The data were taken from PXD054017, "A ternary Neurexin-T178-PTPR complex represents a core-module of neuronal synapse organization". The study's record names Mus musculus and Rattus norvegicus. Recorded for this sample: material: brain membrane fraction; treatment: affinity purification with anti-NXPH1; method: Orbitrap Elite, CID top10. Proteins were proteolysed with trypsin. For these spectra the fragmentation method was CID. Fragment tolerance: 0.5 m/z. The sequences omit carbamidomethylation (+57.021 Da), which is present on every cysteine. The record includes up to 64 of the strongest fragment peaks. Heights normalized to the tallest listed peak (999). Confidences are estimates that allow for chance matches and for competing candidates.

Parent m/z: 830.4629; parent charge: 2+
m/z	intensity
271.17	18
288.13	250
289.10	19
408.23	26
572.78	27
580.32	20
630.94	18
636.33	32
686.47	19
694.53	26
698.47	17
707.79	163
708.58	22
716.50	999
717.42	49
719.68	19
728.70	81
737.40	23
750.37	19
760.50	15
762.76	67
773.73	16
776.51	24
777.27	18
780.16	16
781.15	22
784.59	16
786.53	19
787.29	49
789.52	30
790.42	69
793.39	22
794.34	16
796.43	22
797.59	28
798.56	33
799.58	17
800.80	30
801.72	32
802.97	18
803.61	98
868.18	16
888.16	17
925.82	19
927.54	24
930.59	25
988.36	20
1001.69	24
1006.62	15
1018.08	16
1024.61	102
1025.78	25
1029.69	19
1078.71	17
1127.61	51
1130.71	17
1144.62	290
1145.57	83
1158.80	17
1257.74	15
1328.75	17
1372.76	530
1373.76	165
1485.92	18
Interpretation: VEPGPRPPGTAVVDLR, confident, 99%
PTMs: none; Chemical formula: C73H122N22O22; Calculated mass: 1658.9104 Da; Mass error: +0.5 ppm; Explained intensity: 57%; Bond coverage: 5 of 15; Order taken from the database: E2-R6, P8-T10, A11-D14, L15-R16
Identified fragments: 288.13 -> y2, 636.33 -> b6, 707.79 -> y14-H2O^2+ or y14-NH3^2+, 716.50 -> y14^2+ or b7-NH3, 781.15 -> y15^2+, 927.54 -> y9, 988.36 -> b10, 1024.61 -> y10, 1025.78 -> y10 isotope, 1372.76 -> b14, 1373.76 -> b14 isotope